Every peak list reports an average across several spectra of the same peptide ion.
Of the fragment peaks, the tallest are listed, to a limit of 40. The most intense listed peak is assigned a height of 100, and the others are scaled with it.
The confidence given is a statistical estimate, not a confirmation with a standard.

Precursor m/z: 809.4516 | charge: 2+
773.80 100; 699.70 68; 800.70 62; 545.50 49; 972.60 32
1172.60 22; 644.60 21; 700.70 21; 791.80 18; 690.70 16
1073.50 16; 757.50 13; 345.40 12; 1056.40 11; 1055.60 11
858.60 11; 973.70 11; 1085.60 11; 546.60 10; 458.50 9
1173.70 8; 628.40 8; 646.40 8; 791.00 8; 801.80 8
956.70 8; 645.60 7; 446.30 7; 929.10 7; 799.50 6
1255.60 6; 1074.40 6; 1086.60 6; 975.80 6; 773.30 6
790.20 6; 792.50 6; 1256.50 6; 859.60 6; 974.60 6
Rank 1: YGPQSLNTLVSILGR [99%]
PTMs: none | Theoretical neutral mass: 1616.8886 Da | Bond coverage: 10 of 14 | Order not shown by the fragments: Y1-G2, P3-Q4, L13-R15
Peaks accounted for: 345.40 [y3]; 446.30 [b4]; 458.50 [y4]; 545.50 [y5]; 546.60 [y5 isotope]; 628.40 [b6-H2O]; 644.60 [y6]; 645.60 [y6 isotope]; 646.40 [b6]; 690.70 [y13-H2O^2]; 699.70 [y13^2]; 757.50 [y7]; 800.70 [parent-H2O^2]; 858.60 [y8]; 859.60 [y8 isotope]; 956.70 [b9-H2O]; 972.60 [y9]; 973.70 [y9 isotope]; 1055.60 [b10-H2O]; 1073.50 [b10]; 1074.40 [b10 isotope]; 1085.60 [y10]; 1086.60 [y10 isotope]; 1172.60 [y11]; 1173.70 [y11 isotope]; 1255.60 [b12-H2O]; 1256.50 [b12-H2O isotope]

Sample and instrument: Species of origin: Rattus norvegicus. Fragmentation type: CID. MS2 resolution: low (0.5 m/z tolerance).